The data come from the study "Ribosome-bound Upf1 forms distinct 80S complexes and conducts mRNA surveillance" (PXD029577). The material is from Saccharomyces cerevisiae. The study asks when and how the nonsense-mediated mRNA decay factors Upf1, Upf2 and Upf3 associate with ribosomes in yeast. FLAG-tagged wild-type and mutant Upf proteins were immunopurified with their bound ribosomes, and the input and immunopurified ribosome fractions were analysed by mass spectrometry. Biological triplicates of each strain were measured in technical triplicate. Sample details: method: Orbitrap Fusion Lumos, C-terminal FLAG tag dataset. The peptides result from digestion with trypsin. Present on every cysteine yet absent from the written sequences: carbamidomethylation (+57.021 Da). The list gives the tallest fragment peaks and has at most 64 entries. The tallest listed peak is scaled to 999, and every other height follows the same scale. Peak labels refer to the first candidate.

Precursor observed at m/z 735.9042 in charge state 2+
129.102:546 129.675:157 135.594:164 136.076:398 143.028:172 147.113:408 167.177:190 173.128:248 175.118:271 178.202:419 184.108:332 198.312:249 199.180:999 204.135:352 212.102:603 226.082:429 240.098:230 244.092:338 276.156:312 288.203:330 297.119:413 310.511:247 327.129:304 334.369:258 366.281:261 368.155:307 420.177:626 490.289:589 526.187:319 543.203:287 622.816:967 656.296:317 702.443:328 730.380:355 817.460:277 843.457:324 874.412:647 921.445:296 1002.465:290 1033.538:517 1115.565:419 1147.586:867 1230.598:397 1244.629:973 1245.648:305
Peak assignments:
129.102,y(1)-H2O
147.113,y(1)
199.180,a(2)
276.156,y(2)
327.129,PND internal
490.289,y(4)
543.203,PNDTD internal
622.816,y(11)++
702.443,y(6)
817.460,y(7)
1033.538,y(9)
1147.586,y(10)
1244.629,y(11)
Matches:
- IIPNDTDIVTLEK (confidence 99%)
Modifications: none; Theoretical neutral mass: 1469.7977 Da; Precursor mass error: -2.6 ppm; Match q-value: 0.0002; Protein match: Large ribosomal subunit protein uL2m (RML2, P32611); Precursor neutral mass: 1469.794 Da; Stretches of unproven order: D5-T6, I8-V9, T10-L11